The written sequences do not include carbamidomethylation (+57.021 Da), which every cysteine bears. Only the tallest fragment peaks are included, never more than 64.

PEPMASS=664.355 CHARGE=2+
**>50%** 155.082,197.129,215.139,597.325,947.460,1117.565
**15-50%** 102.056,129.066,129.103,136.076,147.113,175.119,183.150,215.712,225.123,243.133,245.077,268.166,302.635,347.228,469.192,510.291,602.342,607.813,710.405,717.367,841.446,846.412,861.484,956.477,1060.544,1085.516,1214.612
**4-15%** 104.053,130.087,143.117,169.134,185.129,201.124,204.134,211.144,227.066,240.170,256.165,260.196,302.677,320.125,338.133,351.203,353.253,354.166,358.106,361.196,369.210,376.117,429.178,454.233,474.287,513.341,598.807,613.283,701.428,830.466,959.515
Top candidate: IPGLTEDQLWR, probability 99%
Mods: none
Bonds covered: 10 of 10
Peak labels: 102.056 is immonium E; 175.119 is y1; 183.150 is a2; 211.144 is b2; 240.170 is a3; 268.166 is b3; 361.196 is y2; 474.287 is y3; 598.807 is y10-H2O++; 602.342 is y4; 607.813 is y10++; 613.283 is PGLTED internal; 717.367 is y5; 846.412 is y6; 947.460 is y7; 1060.544 is y8; 1117.565 is y9; 1214.612 is y10
Likely co-fragmented peptide: EIEDMLSYSLK/2 at m/z 664.33, with 147.113 is y1; 243.133 is b2; 260.196 is y2; 347.228 is y3; 510.291 is y4; 597.325 is y5; 710.405 is y6; 841.446 is y7; 956.477 is y8; 1085.516 is y9

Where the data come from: The sample is from Echinococcus multilocularis. Sample conditions: material: metacestode vesicle tissue; method: nanoLC C18, Q Exactive, data-dependent label-free. The protease used was trypsin. Tandem mass spectra were obtained by HCD.